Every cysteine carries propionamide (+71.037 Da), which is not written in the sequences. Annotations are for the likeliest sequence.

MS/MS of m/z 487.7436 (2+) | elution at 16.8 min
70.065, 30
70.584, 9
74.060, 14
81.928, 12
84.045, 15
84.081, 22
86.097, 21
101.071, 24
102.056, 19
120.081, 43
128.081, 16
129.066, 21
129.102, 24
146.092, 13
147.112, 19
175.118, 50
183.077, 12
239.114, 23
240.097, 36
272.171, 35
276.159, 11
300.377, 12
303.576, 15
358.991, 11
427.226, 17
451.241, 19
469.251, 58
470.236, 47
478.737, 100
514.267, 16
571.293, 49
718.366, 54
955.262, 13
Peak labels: precursor-H2O^2 at 478.737; y(6) at 718.366; y(1) at 175.118; y(5) at 571.293; imm. F at 120.081; b(2)-NH3 at 240.097; y(2) at 272.171; imm. P at 70.065; a(1) at 101.071; b(2)-H2O at 239.114; y(4) at 514.267; imm. Q-NH3 at 84.045
Candidate: QQFGNQPR
Conf.: 99%
PTMs: none | Calculated mass: 973.4730 Da | Precursor error: -0.3 ppm | Matched intensity: 54% | Cleavages seen: 5 of 7 | Observed mass: 973.473 Da | Residues the ladder does not order: N5-Q6

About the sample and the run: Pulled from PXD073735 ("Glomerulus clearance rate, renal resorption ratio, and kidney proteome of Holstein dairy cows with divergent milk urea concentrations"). The sample is from Bos taurus. The sample: strain: German Holstein; material: kidney cortex and medulla; medium: total mixed ration, 15% crude protein. Proteins were digested with trypsin. For these measurements the instrument was Q Exactive HF.